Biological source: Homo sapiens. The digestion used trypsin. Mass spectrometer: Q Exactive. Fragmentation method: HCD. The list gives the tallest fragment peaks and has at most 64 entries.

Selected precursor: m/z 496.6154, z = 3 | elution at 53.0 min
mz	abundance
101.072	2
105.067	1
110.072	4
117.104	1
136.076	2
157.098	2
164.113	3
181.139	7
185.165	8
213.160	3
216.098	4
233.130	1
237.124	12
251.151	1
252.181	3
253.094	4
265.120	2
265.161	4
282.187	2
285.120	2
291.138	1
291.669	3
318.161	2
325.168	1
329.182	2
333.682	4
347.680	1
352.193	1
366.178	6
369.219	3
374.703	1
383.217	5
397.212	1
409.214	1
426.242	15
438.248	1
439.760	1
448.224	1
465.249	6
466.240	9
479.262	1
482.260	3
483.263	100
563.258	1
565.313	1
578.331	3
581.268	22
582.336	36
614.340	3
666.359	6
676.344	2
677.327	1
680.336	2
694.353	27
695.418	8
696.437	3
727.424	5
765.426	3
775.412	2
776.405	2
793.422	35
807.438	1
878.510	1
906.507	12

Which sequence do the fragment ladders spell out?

The precursor m/z of 496.6154 at charge 3+ translates to a neutral mass of 1486.824 Da.

Reading the y ions from the C-terminus, with water plus a proton (19.018) as the start:
y1 181.139: +162.121 = R(+6.02)
y2 282.187: +101.048 = T
y3 369.219: +87.032 = S
y4 426.242: +57.023 = G
y5 483.263: +57.021 = G
y6 582.336: +99.073 = V
y7 695.418: +113.082 = L/I
Last y -> MH+ (whole peptide): 792.41 = an unread stretch

The b ladder begins at 1.007 (a proton) and is read from the N-terminus:
b2 216.098: +215.091 = a gap (could be N + T, or Q + S, in either order)
b3 329.182: +113.084 = L/I
b4 466.240: +137.058 = H
b5 581.268: +115.028 = D
b6 694.353: +113.085 = L/I
b7 793.422: +99.069 = V
b8 906.507: +113.085 = L/I

Putting the steps together: (215.091 Da)LHDLVLVGGSTR[+6.0201]. This is not a full sequence. L = Leu or Ile.

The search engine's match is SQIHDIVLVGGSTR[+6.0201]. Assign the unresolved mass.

215.091 = SQ (calculated 215.091)
The whole peptide comes to 1486.820 Da, against 1486.824 measured.

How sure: confident, 99%
Ions assigned: {"181.14": "y1", "282.19": "y2", "369.22": "y3", "426.24": "y4", "483.26": "y5", "582.34": "y6", "291.67": "y6²⁺", "695.42": "y7", "216.10": "b2", "329.18": "b3", "466.24": "b4", "581.27": "b5", "291.14": "b5²⁺", "694.35": "b6", "347.68": "b6²⁺", "793.42": "b7", "397.21": "b7²⁺", "906.51": "b8", "164.11": "y1-NH3", "265.16": "y2-NH3", "352.19": "y3-NH3", "409.21": "y4-NH3", "465.25": "y5-H2O", "233.13": "y5-H2O²⁺", "563.26": "b5-H2O", "676.34": "b6-H2O", "677.33": "b6-NH3", "775.41": "b7-H2O", "438.25": "a4", "666.36": "a6", "765.43": "a7", "878.51": "a8", "157.10": "int. VG", "185.17": "int. IV-CO", "213.16": "int. IV", "251.15": "int. IH", "253.09": "int. HD", "366.18": "int. IHD", "479.26": "int. IHDI", "101.07": "imm Q", "110.07": "imm H"}